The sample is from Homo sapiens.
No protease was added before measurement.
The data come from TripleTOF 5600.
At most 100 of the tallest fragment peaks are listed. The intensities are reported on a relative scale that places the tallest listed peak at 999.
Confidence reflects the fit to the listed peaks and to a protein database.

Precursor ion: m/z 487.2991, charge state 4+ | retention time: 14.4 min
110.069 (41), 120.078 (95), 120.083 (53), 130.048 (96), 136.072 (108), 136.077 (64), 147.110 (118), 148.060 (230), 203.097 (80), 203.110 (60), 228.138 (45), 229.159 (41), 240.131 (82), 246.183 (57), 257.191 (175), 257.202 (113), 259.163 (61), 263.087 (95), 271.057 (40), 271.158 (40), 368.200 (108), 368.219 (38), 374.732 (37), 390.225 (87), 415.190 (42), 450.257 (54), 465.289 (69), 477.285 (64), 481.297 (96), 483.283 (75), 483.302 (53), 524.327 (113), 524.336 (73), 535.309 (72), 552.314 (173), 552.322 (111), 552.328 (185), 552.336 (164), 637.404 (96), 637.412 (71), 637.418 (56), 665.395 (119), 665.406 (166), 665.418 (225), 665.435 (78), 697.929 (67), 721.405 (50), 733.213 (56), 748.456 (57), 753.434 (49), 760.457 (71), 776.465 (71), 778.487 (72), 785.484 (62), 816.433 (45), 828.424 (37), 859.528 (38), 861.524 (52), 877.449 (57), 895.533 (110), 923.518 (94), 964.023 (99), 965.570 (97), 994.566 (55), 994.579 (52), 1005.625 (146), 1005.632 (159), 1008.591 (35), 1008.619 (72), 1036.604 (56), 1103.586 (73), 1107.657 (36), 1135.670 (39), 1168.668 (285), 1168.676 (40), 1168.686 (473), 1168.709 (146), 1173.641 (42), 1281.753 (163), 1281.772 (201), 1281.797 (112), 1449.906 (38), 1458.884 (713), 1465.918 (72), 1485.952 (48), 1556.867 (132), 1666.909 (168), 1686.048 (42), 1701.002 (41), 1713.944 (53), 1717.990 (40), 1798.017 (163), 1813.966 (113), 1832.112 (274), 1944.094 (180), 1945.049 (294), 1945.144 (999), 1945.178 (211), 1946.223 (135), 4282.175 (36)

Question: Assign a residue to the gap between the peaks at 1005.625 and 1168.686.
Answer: Gap of 163.061 observed, consistent with residue mass 163.063 for tyrosine (Y).

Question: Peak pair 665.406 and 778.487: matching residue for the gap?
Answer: A gap of 113.081 fits leucine or isoleucine (L/I), residue mass 113.084.

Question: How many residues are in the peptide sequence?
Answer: It has 17 residues.

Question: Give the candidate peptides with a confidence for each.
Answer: NPRLAILYAKRASVFVK [very strong, 99%]

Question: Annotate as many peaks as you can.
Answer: {"y10": 1168.686, "y16": 1832.112, "y11": 1281.772, "b5": 552.328, "b6": 665.406, "y9": 1005.625, "y1": 147.110, "a5": 524.327, "b3": 368.200, "b4": 481.297, "b8-H2O": 923.518, "y10 3+": 390.225, "b5-NH3": 535.309, "b7": 778.487, "y13": 1465.918, "b7-H2O": 760.457, "y12 2+": 697.929, "immonium Y": 136.077, "y2": 246.183, "a6": 637.418, "immonium F": 120.083, "b9-H2O": 994.579, "y2-NH3": 229.159, "b15": 1701.002, "y15-NH3": 1717.990, "y15-NH3 2+": 859.528}

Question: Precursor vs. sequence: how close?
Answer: Since the calculated m/z is 487.2979, the error works out to +2.4 ppm.